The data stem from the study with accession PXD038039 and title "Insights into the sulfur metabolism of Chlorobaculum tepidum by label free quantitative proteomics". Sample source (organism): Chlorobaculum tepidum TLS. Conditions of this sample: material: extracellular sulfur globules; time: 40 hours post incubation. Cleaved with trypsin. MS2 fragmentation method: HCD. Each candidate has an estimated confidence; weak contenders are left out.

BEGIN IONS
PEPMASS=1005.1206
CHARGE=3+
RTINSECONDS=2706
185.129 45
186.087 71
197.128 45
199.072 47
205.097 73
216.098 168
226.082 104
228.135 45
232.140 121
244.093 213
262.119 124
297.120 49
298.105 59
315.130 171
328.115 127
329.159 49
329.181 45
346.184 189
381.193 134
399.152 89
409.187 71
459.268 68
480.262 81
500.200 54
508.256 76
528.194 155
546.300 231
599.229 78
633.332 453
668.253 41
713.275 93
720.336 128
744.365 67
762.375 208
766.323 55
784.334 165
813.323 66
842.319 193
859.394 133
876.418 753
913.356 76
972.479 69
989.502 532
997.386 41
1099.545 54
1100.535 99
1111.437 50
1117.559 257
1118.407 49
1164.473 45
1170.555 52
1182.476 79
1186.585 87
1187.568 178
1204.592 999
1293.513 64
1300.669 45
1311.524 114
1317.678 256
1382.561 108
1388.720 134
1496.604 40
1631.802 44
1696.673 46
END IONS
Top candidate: GFGFVEM[+15.9949]PDDAEANEAISQLNESSLNGR
Conf.: 99%
Modified residues: oxidation on M7 | Explained intensity: 90% | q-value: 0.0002 | From protein: RNA-binding protein (CT1904.1, Q4W536) | Precursor neutral mass: 3012.340 Da | Order not shown by the fragments: G1-F2, E6-M7, P8-D10, G27-R28
Explained peaks:
internal AI 185.13
internal AN 186.09
b2 205.10
internal SQ 216.10
internal NE-H2O 226.08
internal LN 228.14
y2 232.14
internal NE 244.09
b3 262.12
internal EAN-H2O 297.12
internal EAN 315.13
internal PDD 328.12
y3-NH3 329.16
internal ISQ 329.18
y3 346.18
a4 381.19
internal PDDA 399.15
b4 409.19
y4 459.27
a5 480.26
b5 508.26
internal PDDAE 528.19
y5 546.30
internal PDDAEA 599.23
y6 633.33
b7-CH4SO 720.34
y7-H2O 744.37
y7 762.38
b7-H2O 766.32
b7 784.33
y8-NH3 859.39
y8 876.42
y9-NH3 972.48
y9 989.50
y10-H2O 1099.55
y10-NH3 1100.54
b10 1111.44
y10 1117.56
b11-H2O 1164.47
b11 1182.48
y11-H2O 1186.59
y11-NH3 1187.57
y11 1204.59
b12-H2O 1293.51
b12 1311.52
y12 1317.68
b13 1382.56
y13 1388.72
b14 1496.60
y15 1631.80
b16 1696.67